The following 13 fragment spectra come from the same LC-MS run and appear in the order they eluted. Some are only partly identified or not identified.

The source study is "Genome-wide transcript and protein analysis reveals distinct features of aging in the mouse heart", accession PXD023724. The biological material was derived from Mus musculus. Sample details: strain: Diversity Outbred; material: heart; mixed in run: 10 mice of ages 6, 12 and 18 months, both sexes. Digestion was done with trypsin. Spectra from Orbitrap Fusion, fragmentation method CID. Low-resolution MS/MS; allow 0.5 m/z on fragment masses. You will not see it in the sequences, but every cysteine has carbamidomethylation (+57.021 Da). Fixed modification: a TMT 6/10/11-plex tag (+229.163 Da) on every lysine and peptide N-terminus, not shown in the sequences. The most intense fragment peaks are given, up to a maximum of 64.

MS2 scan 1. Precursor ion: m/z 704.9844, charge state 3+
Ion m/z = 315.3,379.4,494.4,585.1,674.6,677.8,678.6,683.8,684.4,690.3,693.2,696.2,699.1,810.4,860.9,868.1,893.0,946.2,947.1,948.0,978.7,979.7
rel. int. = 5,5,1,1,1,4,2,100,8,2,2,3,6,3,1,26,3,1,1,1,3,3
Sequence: VGLIGSCTNSSYEDM[Oxidation]GR with a sodium ion in place of a proton (+21.982 Da) (unlocalised) (confidence 0.40)
Fragment annotation: y3+ (379.4), precursor-H2O+++ (699.1), b13++ (810.4), b14++ (868.1), y16++ (893.0)

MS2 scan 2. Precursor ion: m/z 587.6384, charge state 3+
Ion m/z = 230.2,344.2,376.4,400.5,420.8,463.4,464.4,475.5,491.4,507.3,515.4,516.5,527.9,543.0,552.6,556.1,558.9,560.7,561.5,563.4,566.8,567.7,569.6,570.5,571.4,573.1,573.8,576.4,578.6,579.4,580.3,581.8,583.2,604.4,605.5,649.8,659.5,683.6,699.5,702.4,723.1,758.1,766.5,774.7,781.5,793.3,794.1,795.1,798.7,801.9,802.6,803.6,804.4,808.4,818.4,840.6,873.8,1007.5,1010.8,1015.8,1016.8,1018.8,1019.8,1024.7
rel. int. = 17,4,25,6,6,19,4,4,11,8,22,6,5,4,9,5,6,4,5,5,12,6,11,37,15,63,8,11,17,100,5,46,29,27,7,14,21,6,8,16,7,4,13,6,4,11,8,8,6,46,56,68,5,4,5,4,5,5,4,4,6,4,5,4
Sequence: SFDQLTPEESK and a sodium ion in place of a proton (+21.982 Da), position not fixed by the fragments (confidence 0.90)
Fragment annotation: y1+ (376.4), y5++ (420.8), y2+ (463.4), y7++ (527.9), b3+ (579.4), b3+ M+1 (580.3), precursor-H2O+++ (581.8), b9++ or y9++ (649.8), y10++ (723.1), y5+ (840.6)

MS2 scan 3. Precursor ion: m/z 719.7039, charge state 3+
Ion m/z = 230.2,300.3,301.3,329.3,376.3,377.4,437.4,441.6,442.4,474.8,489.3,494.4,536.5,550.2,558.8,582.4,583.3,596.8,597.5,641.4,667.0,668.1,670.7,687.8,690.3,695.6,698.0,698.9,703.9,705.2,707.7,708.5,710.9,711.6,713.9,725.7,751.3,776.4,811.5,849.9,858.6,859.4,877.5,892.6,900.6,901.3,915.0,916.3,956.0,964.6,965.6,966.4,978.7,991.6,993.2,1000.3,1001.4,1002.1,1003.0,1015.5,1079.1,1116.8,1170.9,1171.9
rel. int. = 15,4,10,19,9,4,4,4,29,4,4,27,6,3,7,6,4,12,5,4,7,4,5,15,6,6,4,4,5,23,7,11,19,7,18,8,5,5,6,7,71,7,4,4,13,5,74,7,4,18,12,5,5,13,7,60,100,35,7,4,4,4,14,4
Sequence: VLPMNTGVEAGETACK plus a sodium ion in place of a proton (+21.982 Da), site not determined (confidence 0.90)
Fragment annotation: a1+ (301.3), b1+ (329.3), y1+ (376.3), b2+ (442.4), y7++ (494.4), y2+ (536.5), y8++ (558.8), y11++ (687.8), y4+ (708.5), precursor-H2O+++ (713.9), b12++ (725.7), b14++ (811.5), y14++ (858.6), y15++ (915.0)

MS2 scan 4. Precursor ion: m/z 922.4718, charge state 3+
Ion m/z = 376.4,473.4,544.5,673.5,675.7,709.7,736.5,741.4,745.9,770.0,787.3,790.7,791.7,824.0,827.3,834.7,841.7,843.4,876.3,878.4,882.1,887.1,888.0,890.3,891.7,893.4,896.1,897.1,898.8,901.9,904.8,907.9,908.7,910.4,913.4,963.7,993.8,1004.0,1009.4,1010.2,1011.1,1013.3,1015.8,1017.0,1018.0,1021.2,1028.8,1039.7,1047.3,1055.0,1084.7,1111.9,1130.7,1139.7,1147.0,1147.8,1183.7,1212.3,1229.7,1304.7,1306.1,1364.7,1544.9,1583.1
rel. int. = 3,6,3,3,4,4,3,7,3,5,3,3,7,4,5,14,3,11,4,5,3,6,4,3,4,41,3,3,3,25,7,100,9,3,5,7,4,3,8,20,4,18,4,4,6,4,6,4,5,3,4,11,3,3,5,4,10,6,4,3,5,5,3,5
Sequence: unidentified

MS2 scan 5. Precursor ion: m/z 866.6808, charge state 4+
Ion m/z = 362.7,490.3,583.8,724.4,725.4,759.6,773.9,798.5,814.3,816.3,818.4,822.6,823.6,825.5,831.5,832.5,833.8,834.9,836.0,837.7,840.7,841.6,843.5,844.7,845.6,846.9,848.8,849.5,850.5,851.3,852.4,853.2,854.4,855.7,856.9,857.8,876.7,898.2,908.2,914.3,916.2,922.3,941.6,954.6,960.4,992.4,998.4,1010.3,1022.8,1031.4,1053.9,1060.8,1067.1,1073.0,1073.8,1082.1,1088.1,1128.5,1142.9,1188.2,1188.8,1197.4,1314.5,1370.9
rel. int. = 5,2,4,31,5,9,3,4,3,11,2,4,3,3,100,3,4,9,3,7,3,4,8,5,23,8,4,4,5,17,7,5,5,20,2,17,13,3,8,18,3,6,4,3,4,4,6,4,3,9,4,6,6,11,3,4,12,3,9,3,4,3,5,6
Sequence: TTGIVLDSGDGVTHNVPIYEGYALPHAIMR and a calcium ion in place of two protons (+37.947 Da), position not fixed by the fragments (confidence 0.90)
Fragment annotation: y4+ (490.3), y6+ (724.4), y6+ M+1 (725.4), y20+++ (759.6), y14++ (834.9), y7+ (837.7), y16++ (941.6), y18++ (1060.8), b9+ (1073.8), y10+ (1128.5), b24++ (1370.9)

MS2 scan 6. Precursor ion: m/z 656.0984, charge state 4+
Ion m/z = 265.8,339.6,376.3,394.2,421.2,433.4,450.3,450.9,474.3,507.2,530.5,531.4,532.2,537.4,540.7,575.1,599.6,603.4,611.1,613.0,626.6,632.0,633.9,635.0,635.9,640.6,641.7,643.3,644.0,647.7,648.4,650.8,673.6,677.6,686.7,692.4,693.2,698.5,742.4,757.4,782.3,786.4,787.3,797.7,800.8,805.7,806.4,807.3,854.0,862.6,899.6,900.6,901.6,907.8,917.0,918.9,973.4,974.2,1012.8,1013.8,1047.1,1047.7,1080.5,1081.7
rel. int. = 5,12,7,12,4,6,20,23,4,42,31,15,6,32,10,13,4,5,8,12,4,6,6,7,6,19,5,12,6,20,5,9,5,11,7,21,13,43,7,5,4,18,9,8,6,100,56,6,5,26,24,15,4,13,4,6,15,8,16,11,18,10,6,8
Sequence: SGLGELILPENEPGSSIM[Oxidation]PGK with a sodium ion in place of a proton (+21.982 Da) (unlocalised) (confidence 0.75); alternatively SGLGELILPENEP[Oxidation]GSSIMPGK + a sodium ion in place of a proton (+21.982 Da) (site open) (confidence 0.10)
Fragment annotation (first sequence): y3++ (265.8), y4++ (339.6), y1+ (376.3), y2+ (433.4), b8++ (507.2), y3+ (530.5), y3+ M+1 (531.4), b10-H2O++ (611.1), b5+ (673.6), y4+ (677.6), y11++ (692.4), b6+ (786.4), b6+ M+1 (787.3), y13++ (805.7), b7+ (899.6), b7+ M+1 (900.6), b16-H2O++ (907.8), b17++ (973.4), b8+ (1012.8), b8+ M+1 (1013.8)

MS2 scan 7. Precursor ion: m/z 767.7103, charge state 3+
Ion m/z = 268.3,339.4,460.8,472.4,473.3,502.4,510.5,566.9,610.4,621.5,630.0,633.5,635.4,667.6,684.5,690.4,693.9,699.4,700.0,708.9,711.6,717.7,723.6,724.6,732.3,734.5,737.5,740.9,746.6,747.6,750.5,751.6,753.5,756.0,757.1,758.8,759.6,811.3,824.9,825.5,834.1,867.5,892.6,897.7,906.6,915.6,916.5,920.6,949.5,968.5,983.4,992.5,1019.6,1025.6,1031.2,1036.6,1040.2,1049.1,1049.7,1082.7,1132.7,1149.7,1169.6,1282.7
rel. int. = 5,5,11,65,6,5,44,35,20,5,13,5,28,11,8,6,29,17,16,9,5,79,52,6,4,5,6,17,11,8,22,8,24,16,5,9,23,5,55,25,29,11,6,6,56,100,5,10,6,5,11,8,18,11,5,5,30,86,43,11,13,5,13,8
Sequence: DLYANNVLSGGTTMYPGIAD (confidence 0.90)
Fragment annotation: b6++ (460.8), y5+ (472.4), y5+ M+1 (473.3), b7++ (510.5), b8++ (566.9), b9++ (610.4), b3+ (621.5), b10-H2O++ (630.0), y6+ (635.4), b11++ (667.6), b12-H2O++ (708.9), b12++ (717.7), b13-H2O++ (759.6), b14-H2O++ (824.9), b14++ (834.1), y8+ (867.5), a6+ (892.6), b15-H2O++ (906.6), b15++ (915.6), b6+ (920.6), y9+ (968.5), b7+ (1019.6), y10+ (1025.6), b18-H2O++ (1040.2), b18++ (1049.1), y11+ (1082.7), b8+ (1132.7), y12+ (1169.6), y13+ (1282.7)

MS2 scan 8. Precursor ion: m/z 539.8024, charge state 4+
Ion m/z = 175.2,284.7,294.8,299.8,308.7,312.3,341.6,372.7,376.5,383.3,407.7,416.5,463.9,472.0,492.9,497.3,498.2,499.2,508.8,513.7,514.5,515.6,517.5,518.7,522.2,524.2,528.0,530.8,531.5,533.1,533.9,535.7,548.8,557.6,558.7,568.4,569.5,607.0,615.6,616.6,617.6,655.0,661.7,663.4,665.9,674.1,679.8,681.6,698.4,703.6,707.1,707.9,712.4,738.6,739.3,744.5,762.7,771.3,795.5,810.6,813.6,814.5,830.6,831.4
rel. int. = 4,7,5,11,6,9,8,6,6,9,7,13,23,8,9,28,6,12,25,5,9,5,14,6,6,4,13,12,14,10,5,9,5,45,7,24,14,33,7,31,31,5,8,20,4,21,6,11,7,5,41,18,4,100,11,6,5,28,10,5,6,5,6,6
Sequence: ISSVQSIVPALEIANAHR with a sodium ion in place of a proton (+21.982 Da); the site is not settled (confidence 0.90)
Fragment annotation: y1+ (175.2), y2+ (312.3), y6++ (341.6), y3+ (383.3), y4+ (497.3), y4+ M+1 (498.2), b3+ (517.5), precursor-H2O++++ (535.7), y10++ (557.6), y5+ (568.4), b4+ (616.6), y6+ (681.6), y13++ (707.1), b12++ (738.6), b5+ (744.5), y14++ (771.3), b6-H2O+ (813.6), b14++ (830.6)

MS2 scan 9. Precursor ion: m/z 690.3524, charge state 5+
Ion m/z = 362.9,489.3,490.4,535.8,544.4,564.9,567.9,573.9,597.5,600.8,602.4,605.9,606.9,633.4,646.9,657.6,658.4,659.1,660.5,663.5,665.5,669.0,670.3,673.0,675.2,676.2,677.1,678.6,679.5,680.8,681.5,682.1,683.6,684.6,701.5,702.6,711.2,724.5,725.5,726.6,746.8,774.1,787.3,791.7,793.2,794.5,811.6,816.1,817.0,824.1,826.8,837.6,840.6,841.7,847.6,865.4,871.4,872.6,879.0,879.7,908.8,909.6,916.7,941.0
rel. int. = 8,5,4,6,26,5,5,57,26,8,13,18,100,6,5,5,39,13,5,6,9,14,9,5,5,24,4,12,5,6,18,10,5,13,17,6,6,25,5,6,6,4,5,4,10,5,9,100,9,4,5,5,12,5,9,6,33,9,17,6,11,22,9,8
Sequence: none found

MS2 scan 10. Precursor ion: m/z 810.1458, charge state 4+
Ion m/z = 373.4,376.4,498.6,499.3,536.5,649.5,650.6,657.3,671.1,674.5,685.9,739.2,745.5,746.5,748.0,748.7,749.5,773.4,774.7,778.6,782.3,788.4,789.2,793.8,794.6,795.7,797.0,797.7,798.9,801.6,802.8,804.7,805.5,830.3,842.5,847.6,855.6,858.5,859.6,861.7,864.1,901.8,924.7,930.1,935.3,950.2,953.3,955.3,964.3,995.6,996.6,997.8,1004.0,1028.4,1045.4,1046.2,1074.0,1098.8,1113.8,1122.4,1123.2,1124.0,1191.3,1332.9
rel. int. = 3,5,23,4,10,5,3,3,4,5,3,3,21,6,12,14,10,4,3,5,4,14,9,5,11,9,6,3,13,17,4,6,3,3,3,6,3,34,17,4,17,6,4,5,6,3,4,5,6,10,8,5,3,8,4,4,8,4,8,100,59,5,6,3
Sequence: SSAAQAIHPGYGFLSENMEFAELCK + a sodium ion in place of a proton (+21.982 Da) (site open) (confidence 0.90)
Fragment annotation: b8++ (498.6), y2+ (536.5), y3+ (649.5), b5+ (674.5), b6+ (745.5), b6+ M+1 (746.5), y4+ (778.6), b7+ (858.5), b7+ M+1 (859.6), y12++ (861.7), b8+ (995.6), y6+ (996.6), b18++ (1046.2), y16++ (1074.0), y17++ (1122.4)

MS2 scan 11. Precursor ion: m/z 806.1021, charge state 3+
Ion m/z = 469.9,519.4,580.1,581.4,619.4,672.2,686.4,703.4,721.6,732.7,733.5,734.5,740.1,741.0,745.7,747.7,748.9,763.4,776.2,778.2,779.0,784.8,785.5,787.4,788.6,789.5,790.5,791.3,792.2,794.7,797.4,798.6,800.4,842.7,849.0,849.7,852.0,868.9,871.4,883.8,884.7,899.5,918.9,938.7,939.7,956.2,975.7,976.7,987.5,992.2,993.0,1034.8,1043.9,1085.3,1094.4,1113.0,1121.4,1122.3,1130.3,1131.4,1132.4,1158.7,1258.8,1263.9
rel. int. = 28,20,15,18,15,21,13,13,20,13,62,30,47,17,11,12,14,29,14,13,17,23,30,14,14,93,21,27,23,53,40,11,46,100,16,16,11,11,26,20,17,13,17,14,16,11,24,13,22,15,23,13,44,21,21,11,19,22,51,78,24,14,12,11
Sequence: no reliable match

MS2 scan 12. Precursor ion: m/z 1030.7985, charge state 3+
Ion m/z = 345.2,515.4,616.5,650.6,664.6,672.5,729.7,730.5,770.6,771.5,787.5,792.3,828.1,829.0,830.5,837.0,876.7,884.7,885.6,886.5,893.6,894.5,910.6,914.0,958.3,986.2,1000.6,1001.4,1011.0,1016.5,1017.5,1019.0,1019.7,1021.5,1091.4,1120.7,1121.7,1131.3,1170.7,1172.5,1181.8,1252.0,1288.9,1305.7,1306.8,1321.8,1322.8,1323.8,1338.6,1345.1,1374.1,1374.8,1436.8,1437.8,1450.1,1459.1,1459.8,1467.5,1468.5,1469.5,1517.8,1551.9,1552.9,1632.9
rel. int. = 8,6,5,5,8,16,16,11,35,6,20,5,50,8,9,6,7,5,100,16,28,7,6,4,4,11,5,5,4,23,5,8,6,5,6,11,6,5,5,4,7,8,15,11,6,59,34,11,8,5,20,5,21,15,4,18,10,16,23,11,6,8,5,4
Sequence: DAVTLTWCEPDDDGGSPITGYWVER with a sodium ion in place of a proton (+21.982 Da) (unlocalised) (confidence 0.90)
Fragment annotation: b1+ (345.2), b3+ (515.4), b4+ (616.5), b5+ (729.7), y14++ (787.5), b6+ (830.5), b13-H2O++ (876.7), b13++ (885.6), y16++ or y7-NH3+ (893.6), y7+ (910.6), b14++ (914.0), y17++ (958.3), b16++ (986.2), b7+ (1016.5), b7+ M+1 (1017.5), b18++ (1091.4), y9+ (1120.7), y9+ M+1 (1121.7), y19++ (1131.3), y20++ (1181.8), b21++ (1252.0), y22++ (1288.9), b9+ (1305.7), b9+ M+1 (1306.8), y12+ (1321.8), y12+ M+1 (1322.8), y23++ (1338.6), b22++ (1345.1), y24++ (1374.1), a10+ (1374.8), b24++ (1459.1), b11+ (1517.8), b12+ (1632.9)

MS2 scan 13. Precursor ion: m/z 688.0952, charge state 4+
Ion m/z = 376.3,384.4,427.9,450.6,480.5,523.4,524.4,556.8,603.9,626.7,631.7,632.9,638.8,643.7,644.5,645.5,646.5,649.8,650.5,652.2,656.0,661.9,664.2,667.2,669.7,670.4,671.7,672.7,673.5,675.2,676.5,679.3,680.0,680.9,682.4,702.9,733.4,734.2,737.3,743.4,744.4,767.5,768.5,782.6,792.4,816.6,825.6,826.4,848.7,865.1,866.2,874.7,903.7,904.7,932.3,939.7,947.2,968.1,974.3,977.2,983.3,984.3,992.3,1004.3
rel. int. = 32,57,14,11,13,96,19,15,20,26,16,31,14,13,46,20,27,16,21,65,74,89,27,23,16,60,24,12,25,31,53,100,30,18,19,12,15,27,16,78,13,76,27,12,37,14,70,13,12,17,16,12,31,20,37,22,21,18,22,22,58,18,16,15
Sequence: VEGEVNSGVGQDGSLLSSPFFK plus a calcium ion in place of two protons (+37.947 Da), site not determined (confidence 0.90)
Fragment annotation: y1+ (376.3), y4++ (384.4), y5++ (427.9), y2+ (523.4), y2+ M+1 (524.4), b11++ (643.7), b4+ (644.5), b4+ M+1 (645.5), y3+ (670.4), b5+ (743.4), b5+ M+1 (744.4), y4+ (767.5), y4+ M+1 (768.5), y13++ (825.6), b15++ (848.7), y15++ (903.7), y16++ (947.2), b18++ (992.3), y17++ (1004.3)